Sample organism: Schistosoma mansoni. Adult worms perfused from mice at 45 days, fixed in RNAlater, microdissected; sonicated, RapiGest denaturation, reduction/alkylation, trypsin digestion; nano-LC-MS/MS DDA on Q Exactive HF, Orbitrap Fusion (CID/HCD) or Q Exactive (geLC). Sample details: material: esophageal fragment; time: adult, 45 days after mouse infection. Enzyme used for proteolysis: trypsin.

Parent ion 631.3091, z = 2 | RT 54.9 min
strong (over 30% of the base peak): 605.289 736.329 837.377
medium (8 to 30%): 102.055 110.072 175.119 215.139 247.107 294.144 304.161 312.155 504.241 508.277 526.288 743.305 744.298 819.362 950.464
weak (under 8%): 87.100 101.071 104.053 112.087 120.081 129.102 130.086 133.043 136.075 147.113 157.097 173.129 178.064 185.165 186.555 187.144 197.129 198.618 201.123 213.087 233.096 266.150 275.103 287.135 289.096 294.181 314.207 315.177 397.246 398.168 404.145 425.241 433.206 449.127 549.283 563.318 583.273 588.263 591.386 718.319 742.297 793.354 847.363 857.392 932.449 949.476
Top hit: [Gln->pyro-Glu]-QTVLTMTAEER
Assignment confidence: confident
Modifications: cyclisation to pyroglutamate on the N-terminus | Molecular formula: C52H88N14O20S | Calculated mass: 1260.6020 Da | Backbone bonds with an ion: 9 of 10 | Order taken from the database: Q1-T2
Labelled peaks:
y7	837.38
y6	736.33
y5	605.29
y2	304.16
b5-H2O	508.28
y8	950.46
y1	175.12
b5	526.29
y4	504.24
b3-H2O	294.14
E immonium	102.06
b3	312.16
LT internal	215.14
y7-H2O	819.36
LT-H2O internal	197.13
y8-H2O	932.45
a4	397.25
b2	213.09
y3	433.21
b4	425.24
y6-H2O	718.32
LT-CO internal	187.14
M immonium	104.05
Q immonium	101.07
y2-NH3	287.14
TM internal	233.10
TV internal	201.12
R-NH3 immonium	112.09
TV-CO internal	173.13
TVL internal	314.21
y5-NH3	588.26